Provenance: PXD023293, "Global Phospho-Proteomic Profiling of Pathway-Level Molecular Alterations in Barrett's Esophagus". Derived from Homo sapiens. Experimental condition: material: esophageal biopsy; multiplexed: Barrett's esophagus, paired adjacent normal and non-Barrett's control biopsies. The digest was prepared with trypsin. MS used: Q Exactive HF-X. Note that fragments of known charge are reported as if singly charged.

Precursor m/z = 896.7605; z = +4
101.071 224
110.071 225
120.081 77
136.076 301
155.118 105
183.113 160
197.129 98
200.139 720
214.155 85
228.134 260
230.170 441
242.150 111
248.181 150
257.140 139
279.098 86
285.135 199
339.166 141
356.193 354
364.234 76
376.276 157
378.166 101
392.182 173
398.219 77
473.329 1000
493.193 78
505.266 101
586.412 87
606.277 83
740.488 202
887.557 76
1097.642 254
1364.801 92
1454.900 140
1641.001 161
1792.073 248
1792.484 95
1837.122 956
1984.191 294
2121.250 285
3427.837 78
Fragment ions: {"y1 +K[+229.1629]": 376.276, "y2 +P": 473.329, "y3 +I": 586.412, "y8": 1097.642, "y9 +K[+229.1629]": 1454.900, "y11 +SV": 1641.001, "y13 +PV": 1837.122, "y14 +F": 1984.191, "y15 +H": 2121.250, "b2 +NL": 228.134, "b3 +Q": 356.193, "b3-17": 339.166, "a2": 200.139, "int PV": 197.129, "int LQ-28": 214.155, "int LQ": 242.150, "int HF-28": 257.140, "int DY": 279.098, "int HF": 285.135, "int LIH": 364.234, "int DYV": 378.166, "int LDY": 392.182, "int IHF": 398.219, "int DYVD": 493.193, "int DLYL": 505.266, "int PVSVK[+229.1629]": 740.488, "Q immonium": 101.071, "H immonium": 110.071, "F immonium": 120.081, "Y immonium": 136.076, "cleaved tag": 230.170}
Top hit: NLQLDYVDLYLIHFPVSVK[+229.1629]PGEEVIPK[+229.1629] [90%]
Mods: a TMT 6/10/11-plex tag on K19 and a TMT 6/10/11-plex tag on K27; Elemental formula: C164[13C]8H269N35[15N]2O45; Calculated monoisotopic mass: 3583.0107 Da; Explained intensity: 87%; Backbone bonds with an ion: 11 of 26; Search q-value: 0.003; Precursor neutral mass: 3583.013 Da